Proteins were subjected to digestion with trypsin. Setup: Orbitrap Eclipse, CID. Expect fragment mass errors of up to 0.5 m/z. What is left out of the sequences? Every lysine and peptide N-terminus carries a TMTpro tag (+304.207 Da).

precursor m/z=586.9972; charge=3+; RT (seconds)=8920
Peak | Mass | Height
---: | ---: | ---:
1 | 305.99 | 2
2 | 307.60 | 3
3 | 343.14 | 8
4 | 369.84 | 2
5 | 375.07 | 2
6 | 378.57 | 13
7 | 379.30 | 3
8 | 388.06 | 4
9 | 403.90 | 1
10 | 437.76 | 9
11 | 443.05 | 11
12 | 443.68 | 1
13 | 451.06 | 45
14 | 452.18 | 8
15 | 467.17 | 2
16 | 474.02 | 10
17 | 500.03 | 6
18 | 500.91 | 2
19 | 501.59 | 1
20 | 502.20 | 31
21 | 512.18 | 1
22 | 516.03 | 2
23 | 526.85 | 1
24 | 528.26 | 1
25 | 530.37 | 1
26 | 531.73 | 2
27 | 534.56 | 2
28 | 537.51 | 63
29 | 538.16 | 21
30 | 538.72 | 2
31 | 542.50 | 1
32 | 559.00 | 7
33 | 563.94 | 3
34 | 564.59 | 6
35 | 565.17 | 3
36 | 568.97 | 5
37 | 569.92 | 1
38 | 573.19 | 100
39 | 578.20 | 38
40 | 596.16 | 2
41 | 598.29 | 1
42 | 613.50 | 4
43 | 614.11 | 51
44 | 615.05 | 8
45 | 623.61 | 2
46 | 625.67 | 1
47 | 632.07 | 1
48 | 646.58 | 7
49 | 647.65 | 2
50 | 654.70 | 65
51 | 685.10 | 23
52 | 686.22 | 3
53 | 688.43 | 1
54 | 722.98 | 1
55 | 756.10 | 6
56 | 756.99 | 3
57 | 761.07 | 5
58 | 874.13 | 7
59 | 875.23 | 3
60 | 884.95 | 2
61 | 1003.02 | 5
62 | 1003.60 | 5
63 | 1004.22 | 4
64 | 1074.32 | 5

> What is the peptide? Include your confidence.
1. VIDEIEAAM[+31.9898]K (confidence 90%)

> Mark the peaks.
y1 = 451.06, y2 = 614.11, y3 = 685.10, y3(2+) = 343.14, y4 = 756.10, y4(2+) = 378.57, y5(2+) = 443.05, b4 = 761.07, b5 = 874.13, b5(2+) = 437.76, b6(2+) = 502.20, b7 = 1074.32, b7(2+) = 537.51, b8(2+) = 573.19, b9(2+) = 654.70, y2-H2O = 596.16, y1 M+1 = 452.18, y2 M+1 = 615.05, y3 M+1 = 686.22, y4 M+1 = 756.99, b5 M+1 = 875.23

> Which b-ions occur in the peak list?
b4, b5, b6, b7, b8 and b9.

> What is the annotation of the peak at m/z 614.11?
The signal at m/z 614.11 corresponds to y2, namely the last 2 residues (MK), charge 1+.

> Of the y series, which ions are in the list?
y1, y2, y3, y4 and y5.

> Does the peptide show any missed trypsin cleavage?
No.